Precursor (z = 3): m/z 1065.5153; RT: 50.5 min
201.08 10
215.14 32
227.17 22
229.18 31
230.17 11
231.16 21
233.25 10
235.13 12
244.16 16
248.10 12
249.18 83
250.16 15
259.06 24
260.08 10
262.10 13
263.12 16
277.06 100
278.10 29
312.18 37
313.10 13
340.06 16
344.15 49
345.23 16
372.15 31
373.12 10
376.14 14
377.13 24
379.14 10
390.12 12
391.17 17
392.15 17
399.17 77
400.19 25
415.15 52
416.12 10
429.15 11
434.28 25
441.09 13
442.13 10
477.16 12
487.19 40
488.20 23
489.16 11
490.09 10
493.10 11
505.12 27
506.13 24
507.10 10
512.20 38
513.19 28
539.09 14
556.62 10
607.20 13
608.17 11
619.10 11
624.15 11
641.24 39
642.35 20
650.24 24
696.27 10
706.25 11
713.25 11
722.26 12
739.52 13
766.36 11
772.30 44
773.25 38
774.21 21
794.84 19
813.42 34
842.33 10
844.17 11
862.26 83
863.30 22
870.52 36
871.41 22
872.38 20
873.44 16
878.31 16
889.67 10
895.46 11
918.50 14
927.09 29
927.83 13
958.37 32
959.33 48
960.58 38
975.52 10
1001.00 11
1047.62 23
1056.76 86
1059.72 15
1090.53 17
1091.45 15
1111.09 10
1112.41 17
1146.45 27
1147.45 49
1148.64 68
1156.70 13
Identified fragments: 248.10 (y2); 434.28 (y3); 650.24 (y5); 862.26 (y7); 975.52 (y8); 1112.41 (y9); 1156.70 (y20^2); 215.14 (b2); 344.15 (b3); 415.15 (b4); 713.25 (b7); 231.16 (y2-NH3); 416.12 (b4 M+1); 863.30 (y7 M+1)
Proposed peptide: DVEAINAGLHGIDITSPTYDHLPDTDWTK - almost certain, 99%
Modified residues: none | Molecular formula: C141H212N36O49 | Bonds covered: 11 of 28 | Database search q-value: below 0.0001 | Source protein: Putative phage-related protein YobO (yobO, O34433) | Protein's organism: Bacillus subtilis | Order not fixed by the main ion series: D1-V2, I5-A7, G8-L9, H10-D20, P23-D24, T25-D26, T28-K29

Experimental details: Taxonomy: Bacillus subtilis subsp. subtilis NCIB 3610 = ATCC 6051 = DSM 10. Experimental condition: strain: NCIB 3610; material: pellicle biofilm cells; time: 28 h. The peptides come from proteins digested with trypsin. Precursors were fragmented using HCD. MS2 resolution: low (0.5 m/z tolerance).